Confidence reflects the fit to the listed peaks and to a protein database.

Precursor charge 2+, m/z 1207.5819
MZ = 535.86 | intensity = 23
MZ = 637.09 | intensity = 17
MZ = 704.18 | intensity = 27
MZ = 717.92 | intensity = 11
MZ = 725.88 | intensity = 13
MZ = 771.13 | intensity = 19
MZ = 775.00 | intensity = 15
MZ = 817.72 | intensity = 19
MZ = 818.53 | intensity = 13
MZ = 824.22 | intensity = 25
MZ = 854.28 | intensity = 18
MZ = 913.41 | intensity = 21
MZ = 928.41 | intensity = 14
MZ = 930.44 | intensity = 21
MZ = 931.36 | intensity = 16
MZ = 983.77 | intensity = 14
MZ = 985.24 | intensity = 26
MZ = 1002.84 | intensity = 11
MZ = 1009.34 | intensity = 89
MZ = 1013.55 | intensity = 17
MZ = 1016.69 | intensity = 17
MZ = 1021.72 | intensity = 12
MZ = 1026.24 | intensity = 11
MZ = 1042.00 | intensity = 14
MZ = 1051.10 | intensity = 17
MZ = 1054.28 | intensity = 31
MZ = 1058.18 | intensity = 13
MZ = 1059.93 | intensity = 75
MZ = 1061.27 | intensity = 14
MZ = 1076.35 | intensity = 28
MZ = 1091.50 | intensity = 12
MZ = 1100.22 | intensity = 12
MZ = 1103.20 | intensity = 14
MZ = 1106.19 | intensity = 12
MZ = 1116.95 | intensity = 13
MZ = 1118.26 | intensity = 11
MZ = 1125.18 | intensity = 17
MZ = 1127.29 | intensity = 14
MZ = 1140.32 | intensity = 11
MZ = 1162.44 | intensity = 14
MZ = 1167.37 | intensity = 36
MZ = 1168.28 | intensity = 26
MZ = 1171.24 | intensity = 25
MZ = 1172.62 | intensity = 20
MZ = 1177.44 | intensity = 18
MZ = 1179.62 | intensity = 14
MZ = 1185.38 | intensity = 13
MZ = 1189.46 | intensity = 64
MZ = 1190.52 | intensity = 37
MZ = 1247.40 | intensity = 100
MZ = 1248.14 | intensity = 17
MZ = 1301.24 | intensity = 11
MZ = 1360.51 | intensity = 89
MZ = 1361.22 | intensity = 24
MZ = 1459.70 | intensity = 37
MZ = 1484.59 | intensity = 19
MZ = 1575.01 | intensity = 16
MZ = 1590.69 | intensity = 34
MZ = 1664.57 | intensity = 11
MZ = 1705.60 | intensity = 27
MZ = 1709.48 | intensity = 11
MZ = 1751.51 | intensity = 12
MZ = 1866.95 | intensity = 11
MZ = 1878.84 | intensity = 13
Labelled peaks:
y4: 535.86
y5: 637.09
y7: 913.41
y8: 1076.35
y10: 1247.40
y11: 1360.51
y12: 1459.70
y13: 1590.69
y14: 1705.60
y17^2: 1009.34
y18^2: 1059.93
b8: 824.22
b10: 1054.28
b11: 1167.37
b15: 1664.57
b17: 1878.84
b14-NH3: 1484.59
b11 isotope: 1168.28
Call: PVVTPSQDMVLGNYYLTMEEK
Est. probability: 99%
Modified residues: none
Theoretical neutral mass: 2413.1545 Da
Precursor error: -2.2 ppm
Explained intensity: 48%
Backbone bonds with an ion: 12 of 20
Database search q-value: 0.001
Measured neutral mass: 2413.149 Da

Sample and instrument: The peptides result from digestion with trypsin. Fragmentation was carried out by CID, with Orbitrap Fusion Lumos as the instrument. Low-resolution MS/MS; allow 0.5 m/z on fragment masses.